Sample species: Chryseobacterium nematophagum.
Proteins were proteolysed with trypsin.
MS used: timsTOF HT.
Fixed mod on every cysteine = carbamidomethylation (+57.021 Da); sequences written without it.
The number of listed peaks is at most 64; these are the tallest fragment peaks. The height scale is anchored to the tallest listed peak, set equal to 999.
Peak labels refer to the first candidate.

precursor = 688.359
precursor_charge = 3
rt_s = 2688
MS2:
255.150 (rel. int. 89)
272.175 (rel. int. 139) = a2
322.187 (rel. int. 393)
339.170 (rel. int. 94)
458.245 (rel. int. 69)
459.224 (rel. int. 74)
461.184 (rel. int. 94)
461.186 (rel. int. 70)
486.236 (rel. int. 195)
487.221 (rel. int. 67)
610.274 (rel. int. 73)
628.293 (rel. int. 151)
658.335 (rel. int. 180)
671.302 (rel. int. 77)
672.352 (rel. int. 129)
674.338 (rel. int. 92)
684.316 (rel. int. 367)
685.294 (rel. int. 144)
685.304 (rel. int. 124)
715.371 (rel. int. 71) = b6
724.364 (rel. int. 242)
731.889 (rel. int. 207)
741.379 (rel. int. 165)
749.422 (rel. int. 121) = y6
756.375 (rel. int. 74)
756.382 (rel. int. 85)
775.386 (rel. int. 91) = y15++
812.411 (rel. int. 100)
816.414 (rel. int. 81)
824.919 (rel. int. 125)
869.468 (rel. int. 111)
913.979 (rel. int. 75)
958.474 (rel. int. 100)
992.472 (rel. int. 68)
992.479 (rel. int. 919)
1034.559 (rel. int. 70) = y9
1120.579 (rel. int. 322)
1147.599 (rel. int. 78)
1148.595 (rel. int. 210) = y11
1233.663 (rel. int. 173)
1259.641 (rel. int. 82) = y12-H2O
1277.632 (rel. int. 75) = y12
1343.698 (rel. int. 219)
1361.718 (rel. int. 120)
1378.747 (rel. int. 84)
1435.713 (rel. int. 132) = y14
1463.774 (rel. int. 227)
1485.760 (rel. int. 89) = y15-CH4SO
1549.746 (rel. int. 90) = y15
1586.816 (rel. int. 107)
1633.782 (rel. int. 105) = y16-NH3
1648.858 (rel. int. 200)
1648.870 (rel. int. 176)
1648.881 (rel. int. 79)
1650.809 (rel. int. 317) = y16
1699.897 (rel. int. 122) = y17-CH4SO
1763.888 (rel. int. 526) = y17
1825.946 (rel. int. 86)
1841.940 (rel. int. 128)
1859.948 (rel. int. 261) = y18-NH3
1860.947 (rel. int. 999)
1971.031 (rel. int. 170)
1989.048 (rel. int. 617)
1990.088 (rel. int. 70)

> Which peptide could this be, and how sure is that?
WLITNSAEGGGLDM(+15.99)VIDKK - 99%

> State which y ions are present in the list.
y6, y9, y11, y12, y14, y15, y16 and y17.

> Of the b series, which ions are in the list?
b6.

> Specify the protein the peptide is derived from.
Alkyl hydroperoxide reductase (D1632_09665, A0A3M7LCQ6), residues 77 to 95 (not unique: other genes encoding it, 1).

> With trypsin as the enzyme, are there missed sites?
Number missed: 1, directly after K18.